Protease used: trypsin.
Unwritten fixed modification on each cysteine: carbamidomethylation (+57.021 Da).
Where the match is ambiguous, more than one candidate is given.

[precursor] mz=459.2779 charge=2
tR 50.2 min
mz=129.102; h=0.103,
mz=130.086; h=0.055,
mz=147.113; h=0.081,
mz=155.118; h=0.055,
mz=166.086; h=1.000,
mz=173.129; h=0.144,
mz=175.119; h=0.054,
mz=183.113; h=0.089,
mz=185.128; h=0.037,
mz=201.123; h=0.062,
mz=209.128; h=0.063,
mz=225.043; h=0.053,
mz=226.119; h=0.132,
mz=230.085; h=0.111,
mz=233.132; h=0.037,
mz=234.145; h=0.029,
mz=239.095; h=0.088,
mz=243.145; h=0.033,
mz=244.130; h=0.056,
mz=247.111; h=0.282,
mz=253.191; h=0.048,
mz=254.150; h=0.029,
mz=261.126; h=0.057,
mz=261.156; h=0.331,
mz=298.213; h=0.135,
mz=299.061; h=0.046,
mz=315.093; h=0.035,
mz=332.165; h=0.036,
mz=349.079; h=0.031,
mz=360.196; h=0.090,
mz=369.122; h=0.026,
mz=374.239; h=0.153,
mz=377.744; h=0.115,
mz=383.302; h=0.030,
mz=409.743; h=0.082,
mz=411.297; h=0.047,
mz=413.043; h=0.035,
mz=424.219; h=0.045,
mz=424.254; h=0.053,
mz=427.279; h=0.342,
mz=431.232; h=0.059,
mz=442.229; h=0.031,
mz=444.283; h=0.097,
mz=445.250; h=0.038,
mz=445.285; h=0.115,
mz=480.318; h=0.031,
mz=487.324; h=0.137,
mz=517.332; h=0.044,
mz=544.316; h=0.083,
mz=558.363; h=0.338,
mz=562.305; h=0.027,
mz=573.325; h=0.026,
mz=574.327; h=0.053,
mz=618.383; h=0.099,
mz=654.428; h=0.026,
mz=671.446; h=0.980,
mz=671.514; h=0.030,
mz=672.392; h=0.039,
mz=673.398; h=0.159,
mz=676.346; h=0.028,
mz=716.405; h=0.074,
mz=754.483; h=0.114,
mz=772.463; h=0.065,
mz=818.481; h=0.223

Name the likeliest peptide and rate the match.
VM[+15.9949]LALINK
Match confidence: firm

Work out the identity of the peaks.
671.446 = y6, 427.279 = precursor-CH4SO²⁺, 558.363 = y5, 261.156 = y2, 247.111 = b2, 818.481 = y7, 374.239 = y3, 487.324 = y4, 298.213 = LAL internal, 377.744 = y7-CH4SO²⁺, 754.483 = y7-CH4SO, 129.102 = y1-H2O, 360.196 = b3, 183.113 = b2-CH4SO, 544.316 = b5, 409.743 = y7²⁺, 147.113 = y1, 431.232 = b4, 261.126 = M[+15.9949]L internal, 244.130 = y2-NH3, 130.086 = y1-NH3, 411.297 = LALI internal, 445.250 = M[+15.9949]LAL internal, 185.128 = LA internal, 233.132 = M[+15.9949]L-CO internal, 332.165 = M[+15.9949]LA internal, 243.145 = y2-H2O, 480.318 = b5-CH4SO

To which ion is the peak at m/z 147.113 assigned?
m/z 147.113 represents y1, namely the last residue (K), charge 1+.

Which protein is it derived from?
Adenylosuccinate lyase (purB, A0A916KMD7), residues 356 to 363.

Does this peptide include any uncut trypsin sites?
There are none.

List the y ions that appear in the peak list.
y1, y2, y3, y4, y5, y6 and y7.